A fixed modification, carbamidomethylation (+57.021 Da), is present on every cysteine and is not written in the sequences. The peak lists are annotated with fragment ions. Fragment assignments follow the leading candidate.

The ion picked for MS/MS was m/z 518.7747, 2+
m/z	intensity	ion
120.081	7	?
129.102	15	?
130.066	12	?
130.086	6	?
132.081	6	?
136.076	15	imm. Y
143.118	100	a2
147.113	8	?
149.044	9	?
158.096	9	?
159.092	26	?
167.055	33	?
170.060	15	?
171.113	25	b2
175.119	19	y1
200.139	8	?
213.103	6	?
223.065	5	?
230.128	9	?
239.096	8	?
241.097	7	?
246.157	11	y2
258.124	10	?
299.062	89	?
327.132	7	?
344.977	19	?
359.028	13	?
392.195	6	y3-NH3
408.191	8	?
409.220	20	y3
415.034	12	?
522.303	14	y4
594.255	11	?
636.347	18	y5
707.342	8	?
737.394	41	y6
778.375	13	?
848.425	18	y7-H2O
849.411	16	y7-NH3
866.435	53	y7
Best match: GIETNLYAR (confidence 99%)
Modifications: none
Formula: C45H73N13O15
Precursor error: -0.1 ppm
Explained intensity: 49%
Backbone bonds with an ion: 7 of 8
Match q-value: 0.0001
From protein: Damage-control phosphatase ARMT1-like metal-binding domain-containing protein (A0A3Q7IIH8)
Residues: 280-288
Species: Solanum lycopersicum

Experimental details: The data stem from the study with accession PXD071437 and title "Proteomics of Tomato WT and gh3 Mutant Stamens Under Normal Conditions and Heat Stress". The sample analysed here came from Solanum lycopersicum. Recorded for this sample: strain: Micro-Tom; material: stamens from 10 mm floral buds. Cleaved with trypsin. What were the spectra measured on? Q Exactive.